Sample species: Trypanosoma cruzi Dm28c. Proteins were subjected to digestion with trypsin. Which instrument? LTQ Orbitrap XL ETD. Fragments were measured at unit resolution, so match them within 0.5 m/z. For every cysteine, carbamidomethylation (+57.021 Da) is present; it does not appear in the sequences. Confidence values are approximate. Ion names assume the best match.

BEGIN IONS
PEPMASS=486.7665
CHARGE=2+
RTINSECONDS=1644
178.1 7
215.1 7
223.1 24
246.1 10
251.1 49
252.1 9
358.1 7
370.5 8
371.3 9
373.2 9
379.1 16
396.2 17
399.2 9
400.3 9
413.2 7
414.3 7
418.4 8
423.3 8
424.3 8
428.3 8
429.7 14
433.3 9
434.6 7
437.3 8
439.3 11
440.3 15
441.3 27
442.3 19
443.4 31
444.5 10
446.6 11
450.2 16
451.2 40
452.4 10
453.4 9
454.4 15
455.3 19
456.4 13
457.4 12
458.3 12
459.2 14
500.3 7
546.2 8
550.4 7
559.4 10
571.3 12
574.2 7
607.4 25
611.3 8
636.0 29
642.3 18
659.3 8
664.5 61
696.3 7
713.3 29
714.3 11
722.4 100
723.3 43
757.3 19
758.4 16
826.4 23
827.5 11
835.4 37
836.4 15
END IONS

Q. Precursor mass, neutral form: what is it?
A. With 1.00728 as the proton mass, (m/z − 1.00728) × 2 = 971.518 Da.

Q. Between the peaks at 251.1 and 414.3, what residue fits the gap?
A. The spacing comes out at 163.2. That corresponds to tyrosine (Y), residue mass 163.1.

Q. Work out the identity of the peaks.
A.
559.4 → y5
722.4 → y6
835.4 → y7
418.4 → y7^2+
251.1 → b2
414.3 → b3
642.3 → b5
713.3 → b6
826.4 → b7
428.3 → y4-NH3
396.2 → b3-H2O
696.3 → b6-NH3
223.1 → a2
500.3 → a4
714.3 → b6 isotope
723.3 → y6 isotope
827.5 → b7 isotope
836.4 → y7 isotope

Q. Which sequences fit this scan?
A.
#1 HLYNNAIK	0.99

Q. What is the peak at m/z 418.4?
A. Ion y7^2+ is the peak at m/z 418.4: the last 7 residues (LYNNAIK), charge 2+.

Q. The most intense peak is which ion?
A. The identity of the m/z 722.4 peak is y6: the last 6 residues (YNNAIK), charge 1+.